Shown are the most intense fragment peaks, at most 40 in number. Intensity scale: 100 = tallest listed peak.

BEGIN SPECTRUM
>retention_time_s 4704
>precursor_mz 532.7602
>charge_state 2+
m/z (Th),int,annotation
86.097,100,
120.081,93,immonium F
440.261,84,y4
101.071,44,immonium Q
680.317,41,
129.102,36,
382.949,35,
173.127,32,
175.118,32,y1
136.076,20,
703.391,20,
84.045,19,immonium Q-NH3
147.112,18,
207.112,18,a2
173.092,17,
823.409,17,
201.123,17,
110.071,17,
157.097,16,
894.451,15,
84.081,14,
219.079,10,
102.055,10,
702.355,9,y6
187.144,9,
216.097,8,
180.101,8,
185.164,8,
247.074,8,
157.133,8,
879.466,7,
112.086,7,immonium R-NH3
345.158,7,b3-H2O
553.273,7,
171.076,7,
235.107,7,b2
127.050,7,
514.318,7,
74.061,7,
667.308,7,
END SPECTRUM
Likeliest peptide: FSQFDPAPR
Assignment confidence: 95%
Modified residues: none
Precursor error: -2.7 ppm
Matched intensity: 38%
Backbone bonds with an ion: 4 of 8
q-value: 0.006
Precursor neutral mass: 1063.506 Da

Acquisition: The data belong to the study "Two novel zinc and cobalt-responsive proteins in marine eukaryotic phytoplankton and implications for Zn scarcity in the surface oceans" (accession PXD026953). Log-phase biomass pooled from duplicate cultures; SDS/HEPES lysis, DTT/iodoacetamide, magnetic bead (SP3-like) cleanup, overnight trypsin digestion; reverse-phase LC-MS/MS on a Q Exactive, technical triplicate injections, spectral counting. Sample conditions: organism: Thalassiosira pseudonana; strain: CCMP1335; material: whole cells; treatment: zinc added (no cobalt); time: log phase; medium: EDTA-buffered trace metal seawater medium. Digest: trypsin. The instrument used was Q Exactive.